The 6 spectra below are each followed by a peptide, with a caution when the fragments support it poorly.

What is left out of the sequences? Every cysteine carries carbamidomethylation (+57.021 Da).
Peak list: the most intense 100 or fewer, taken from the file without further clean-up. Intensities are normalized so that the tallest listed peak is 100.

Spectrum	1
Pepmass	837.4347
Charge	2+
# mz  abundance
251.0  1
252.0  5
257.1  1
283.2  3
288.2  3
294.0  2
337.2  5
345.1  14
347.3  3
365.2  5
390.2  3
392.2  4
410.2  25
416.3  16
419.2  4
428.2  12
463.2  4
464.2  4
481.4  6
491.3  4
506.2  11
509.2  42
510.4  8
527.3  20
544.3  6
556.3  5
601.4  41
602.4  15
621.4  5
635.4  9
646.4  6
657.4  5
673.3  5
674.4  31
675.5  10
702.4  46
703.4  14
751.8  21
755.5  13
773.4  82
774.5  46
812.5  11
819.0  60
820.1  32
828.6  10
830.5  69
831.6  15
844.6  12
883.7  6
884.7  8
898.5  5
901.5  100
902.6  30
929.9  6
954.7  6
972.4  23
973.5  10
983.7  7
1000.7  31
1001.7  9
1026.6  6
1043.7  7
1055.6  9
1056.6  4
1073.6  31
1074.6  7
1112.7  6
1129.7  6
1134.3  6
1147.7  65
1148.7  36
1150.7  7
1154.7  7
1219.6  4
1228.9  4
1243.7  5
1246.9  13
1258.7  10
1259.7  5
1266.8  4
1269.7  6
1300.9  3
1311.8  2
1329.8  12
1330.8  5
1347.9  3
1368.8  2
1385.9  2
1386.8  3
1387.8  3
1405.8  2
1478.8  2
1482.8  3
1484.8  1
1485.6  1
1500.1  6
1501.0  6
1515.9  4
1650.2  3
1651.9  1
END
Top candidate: unknown

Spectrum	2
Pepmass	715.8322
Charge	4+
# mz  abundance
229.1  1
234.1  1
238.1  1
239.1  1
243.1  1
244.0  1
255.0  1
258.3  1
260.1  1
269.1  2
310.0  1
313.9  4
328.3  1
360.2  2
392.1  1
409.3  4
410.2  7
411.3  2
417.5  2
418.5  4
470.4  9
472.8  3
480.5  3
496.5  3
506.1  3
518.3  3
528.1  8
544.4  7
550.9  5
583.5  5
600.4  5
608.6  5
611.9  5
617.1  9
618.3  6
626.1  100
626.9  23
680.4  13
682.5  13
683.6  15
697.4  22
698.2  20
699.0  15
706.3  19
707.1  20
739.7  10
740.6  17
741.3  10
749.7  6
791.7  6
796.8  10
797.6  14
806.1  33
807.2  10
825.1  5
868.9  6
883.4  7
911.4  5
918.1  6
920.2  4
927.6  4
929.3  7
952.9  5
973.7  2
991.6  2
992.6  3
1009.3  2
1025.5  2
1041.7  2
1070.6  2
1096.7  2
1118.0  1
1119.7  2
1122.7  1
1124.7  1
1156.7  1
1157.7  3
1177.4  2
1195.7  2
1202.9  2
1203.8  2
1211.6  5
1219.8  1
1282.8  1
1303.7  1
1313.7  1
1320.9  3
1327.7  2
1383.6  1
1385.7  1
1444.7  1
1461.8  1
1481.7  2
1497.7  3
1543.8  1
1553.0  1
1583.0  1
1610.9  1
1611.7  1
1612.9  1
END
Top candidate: unassigned

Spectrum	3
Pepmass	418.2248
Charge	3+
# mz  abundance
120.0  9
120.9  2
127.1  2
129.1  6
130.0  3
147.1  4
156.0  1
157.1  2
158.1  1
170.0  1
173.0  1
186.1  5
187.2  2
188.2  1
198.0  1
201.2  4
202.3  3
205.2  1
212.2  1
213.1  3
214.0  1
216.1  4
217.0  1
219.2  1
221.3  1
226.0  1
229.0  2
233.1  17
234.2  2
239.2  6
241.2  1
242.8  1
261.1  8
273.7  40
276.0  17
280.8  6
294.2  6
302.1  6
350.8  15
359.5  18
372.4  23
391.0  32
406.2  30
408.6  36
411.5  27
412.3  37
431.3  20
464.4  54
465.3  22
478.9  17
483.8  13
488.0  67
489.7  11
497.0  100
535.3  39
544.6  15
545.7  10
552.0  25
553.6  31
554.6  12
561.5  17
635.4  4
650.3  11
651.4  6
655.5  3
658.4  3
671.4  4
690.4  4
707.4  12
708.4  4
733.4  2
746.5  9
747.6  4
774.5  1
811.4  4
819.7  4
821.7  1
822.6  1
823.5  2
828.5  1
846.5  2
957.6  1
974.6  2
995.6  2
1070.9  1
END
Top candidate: unidentified

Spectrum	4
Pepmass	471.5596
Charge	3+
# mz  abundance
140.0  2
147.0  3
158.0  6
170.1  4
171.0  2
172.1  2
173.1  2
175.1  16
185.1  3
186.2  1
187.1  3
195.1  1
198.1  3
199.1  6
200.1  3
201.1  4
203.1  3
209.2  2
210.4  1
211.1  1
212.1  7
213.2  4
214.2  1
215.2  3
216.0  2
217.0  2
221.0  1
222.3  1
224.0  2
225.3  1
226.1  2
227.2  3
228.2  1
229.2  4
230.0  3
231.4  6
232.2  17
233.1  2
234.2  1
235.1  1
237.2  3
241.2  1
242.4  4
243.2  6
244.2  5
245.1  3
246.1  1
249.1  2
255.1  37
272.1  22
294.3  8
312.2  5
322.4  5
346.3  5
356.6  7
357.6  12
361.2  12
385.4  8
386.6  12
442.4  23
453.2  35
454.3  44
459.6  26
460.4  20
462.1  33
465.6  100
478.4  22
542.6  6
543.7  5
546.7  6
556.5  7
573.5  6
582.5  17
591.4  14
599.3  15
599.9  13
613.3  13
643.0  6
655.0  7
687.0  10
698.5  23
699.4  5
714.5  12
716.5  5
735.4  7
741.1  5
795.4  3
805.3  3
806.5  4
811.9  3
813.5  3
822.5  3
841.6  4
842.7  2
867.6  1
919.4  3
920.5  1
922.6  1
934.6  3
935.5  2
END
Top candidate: unassigned

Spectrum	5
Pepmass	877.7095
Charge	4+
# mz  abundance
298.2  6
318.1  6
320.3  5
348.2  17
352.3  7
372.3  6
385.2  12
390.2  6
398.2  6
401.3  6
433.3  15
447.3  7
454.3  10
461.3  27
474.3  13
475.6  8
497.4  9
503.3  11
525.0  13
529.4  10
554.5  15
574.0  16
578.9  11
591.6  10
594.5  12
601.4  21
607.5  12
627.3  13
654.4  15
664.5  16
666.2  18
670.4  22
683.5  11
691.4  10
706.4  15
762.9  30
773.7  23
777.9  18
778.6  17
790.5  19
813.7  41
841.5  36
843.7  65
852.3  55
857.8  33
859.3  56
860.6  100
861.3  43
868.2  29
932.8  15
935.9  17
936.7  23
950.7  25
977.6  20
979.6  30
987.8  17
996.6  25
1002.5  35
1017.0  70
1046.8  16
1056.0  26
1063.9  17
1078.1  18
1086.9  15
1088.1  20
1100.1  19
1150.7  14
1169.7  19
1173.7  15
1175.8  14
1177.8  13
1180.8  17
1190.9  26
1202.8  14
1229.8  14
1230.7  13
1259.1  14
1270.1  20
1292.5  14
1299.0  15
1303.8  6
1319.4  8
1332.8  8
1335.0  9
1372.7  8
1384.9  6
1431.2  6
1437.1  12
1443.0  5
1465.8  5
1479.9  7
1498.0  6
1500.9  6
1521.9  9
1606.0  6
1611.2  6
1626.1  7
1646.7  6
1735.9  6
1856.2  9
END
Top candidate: unassigned

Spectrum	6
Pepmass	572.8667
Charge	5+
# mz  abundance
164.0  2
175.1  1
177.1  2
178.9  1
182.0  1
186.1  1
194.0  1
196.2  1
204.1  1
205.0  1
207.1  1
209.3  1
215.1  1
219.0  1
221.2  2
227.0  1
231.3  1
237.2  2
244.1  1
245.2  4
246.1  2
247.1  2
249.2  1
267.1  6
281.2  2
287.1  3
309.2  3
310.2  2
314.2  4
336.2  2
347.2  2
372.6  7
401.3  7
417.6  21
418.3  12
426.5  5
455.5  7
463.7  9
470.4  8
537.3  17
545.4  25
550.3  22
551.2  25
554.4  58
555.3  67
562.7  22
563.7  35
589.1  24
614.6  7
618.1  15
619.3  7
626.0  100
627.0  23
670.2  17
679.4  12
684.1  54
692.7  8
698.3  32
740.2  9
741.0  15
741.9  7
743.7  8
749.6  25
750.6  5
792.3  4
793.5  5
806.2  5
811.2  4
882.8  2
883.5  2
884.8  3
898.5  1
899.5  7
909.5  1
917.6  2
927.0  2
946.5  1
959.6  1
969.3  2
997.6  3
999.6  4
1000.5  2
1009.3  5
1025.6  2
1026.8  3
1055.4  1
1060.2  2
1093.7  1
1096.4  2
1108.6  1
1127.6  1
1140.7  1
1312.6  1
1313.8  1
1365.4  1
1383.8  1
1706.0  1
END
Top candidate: not identified

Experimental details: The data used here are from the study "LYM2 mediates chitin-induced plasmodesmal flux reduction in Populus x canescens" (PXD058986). The biological source of the sample is Populus tremula x Populus alba. The study asks whether poplar LYM2 paralogs and PcLYM2-2 splice variants are made as proteins and bind chitin. Leaf protein extracts of soil-grown grey poplar were enriched on chitin magnetic beads, and the pull-downs were separated by SDS-PAGE, digested in-gel and analysed by LC-MS/MS; there is no control group. Cleaved with trypsin. Instrument: LTQ Orbitrap Velos. Fragments were measured at unit resolution, so match them within 0.5 m/z.